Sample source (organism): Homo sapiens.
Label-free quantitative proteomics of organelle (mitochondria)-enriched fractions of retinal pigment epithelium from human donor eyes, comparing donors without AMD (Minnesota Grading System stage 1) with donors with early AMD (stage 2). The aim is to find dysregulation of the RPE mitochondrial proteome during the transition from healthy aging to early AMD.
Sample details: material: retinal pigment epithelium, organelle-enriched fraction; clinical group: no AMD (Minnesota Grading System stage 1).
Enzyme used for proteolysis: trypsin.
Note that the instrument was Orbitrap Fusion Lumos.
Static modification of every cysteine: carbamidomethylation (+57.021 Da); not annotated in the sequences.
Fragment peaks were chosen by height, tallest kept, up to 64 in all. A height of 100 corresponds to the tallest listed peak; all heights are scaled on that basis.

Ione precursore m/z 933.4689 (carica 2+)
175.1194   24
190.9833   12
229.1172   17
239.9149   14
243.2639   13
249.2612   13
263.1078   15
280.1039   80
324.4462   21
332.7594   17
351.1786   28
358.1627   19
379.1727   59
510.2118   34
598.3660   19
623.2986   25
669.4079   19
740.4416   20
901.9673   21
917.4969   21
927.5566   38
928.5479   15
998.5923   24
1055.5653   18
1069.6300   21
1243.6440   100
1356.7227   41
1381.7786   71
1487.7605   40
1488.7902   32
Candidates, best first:
* (fo)-HNVMISTEWAAPNVLR: 90%
Formula: C82H128N24O24S | Calculated monoisotopic mass: 1864.9254 Da | Precursor mass error: -1.2 ppm | Explained intensity: 57% | Bonds covered: 9 of 15 | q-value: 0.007 | Protein match: Methanethiol oxidase (SELENBP1, Q13228) | Neutral mass: 1864.923 Da
Labelled peaks: y11 (1243.6440); b2 (280.1039); b3 (379.1727); y12 (1356.7227); y13 (1487.7605); b4 (510.2118); a3 (351.1786); b5 (623.2986); y1 (175.1194); y7 (740.4416); y5 (598.3660); y6 (669.4079); y9 (1055.5653)